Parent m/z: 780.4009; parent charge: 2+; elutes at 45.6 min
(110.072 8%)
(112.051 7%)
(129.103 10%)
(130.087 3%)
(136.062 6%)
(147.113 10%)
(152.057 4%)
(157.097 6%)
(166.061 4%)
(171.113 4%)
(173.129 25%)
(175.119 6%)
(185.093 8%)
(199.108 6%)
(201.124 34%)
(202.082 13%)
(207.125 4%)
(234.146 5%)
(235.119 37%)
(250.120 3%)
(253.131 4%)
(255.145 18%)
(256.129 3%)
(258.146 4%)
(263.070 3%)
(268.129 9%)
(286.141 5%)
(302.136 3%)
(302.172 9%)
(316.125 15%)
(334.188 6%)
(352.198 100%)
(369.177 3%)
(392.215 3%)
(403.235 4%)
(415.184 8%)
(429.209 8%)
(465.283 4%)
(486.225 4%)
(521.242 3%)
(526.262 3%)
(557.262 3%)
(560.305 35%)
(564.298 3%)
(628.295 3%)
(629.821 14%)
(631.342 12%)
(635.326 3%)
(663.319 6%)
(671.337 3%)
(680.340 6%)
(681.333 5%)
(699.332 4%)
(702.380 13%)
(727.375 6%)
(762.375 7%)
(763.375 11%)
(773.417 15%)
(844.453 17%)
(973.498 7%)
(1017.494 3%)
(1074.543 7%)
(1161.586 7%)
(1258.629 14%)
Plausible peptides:
1. TVTPSTEAAAAPASASK | firm
Mods: none
Theoretical neutral mass: 1558.7839 Da
Precursor error: +2.2 ppm
From protein: Nucleolar protein 16 (CELE_F49E2.5, A0A4V0IKJ7)
Residues: 990-1006
Organism: Caenorhabditis elegans
Observed mass: 1558.787 Da
Order not shown by the fragments: T1-V2, P12-A13, S14-A15
Assignments: 129.103 y1-H2O; 130.087 y1-NH3; 147.113 y1; 173.129 a2; 201.124 b2; 234.146 y2; 256.129 internal PAS; 268.129 internal TPS-H2O; 286.141 internal TPS; 302.136 internal TEA; 302.172 b3; 392.215 y4; 415.184 internal PSTE; 560.305 y6; 629.821 y14^2+; 631.342 y7; 671.337 y15-H2O^2+; 680.340 y15^2+; 702.380 y8; 773.417 y9; 844.453 y10; 973.498 y11; 1074.543 y12; 1161.586 y13; 1258.629 y14

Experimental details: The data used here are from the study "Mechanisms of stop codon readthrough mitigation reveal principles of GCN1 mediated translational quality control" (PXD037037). Species listed for the study: Caenorhabditis elegans and Homo sapiens. Protein digestion was performed with trypsin. Spectra were recorded on Q Exactive HF using HCD fragmentation.